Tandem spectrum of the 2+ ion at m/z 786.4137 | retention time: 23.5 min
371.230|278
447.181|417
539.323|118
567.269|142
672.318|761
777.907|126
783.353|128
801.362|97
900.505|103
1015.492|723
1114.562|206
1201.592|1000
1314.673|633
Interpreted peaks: 1201.592 (y11), 672.318 (y6), 1015.492 (y9), 1314.673 (y12), 371.230 (b3), 1114.562 (y10), 783.353 (y7-18), 777.907 (precursor-17(2+)), 539.323 (b5-18), 900.505 (b8), 801.362 (y7)
Best candidate: EKISVTLEPKPDES
Match probability: 0.99
Modified residues: none
Molecular formula: C68H114N16O26
Calculated mass: 1570.8090 Da
Error: +2.4 ppm
Cleavages seen: 6 of 13
Order taken from the database: E1-K2, T6-L7, P9-S14

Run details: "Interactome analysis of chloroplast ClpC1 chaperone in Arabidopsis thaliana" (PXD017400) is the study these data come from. The sample analysed here came from Arabidopsis thaliana. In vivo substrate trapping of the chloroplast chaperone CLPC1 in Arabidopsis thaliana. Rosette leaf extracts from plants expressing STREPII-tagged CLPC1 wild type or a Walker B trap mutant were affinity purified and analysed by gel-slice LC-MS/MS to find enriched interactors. Sample details: material: rosette leaf, StrepTactin affinity eluate. For digestion, trypsin was used. Data acquired on Q Exactive.